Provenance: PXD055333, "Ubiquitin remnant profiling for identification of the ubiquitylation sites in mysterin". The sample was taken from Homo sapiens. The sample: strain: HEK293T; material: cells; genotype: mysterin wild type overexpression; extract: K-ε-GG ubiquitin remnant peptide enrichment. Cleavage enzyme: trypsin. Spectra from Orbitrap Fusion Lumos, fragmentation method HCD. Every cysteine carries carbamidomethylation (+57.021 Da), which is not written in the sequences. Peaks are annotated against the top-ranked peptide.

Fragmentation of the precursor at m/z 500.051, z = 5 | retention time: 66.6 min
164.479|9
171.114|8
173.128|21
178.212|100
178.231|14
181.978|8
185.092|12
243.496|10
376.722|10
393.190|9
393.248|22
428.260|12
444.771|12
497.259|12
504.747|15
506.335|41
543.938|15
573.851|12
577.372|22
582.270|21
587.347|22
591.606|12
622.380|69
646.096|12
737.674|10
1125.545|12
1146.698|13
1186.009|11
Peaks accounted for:
ion	m/z
y3 +FVK	393.25
y4 +L	506.34
y5 +A	577.37
b8^2	504.75
b14^3	591.61
a2	173.13
Best hit: SLK[GG]HSPEDPEKYSCFALFVK
Certainty: likely, 70%
Lower-ranked matches: SLKHSPEDPEK[GG]YSCFALFVK [long shot, 20%]
Localization is not certain.
Protein's organism: Homo sapiens | Neutral mass: 2495.219 Da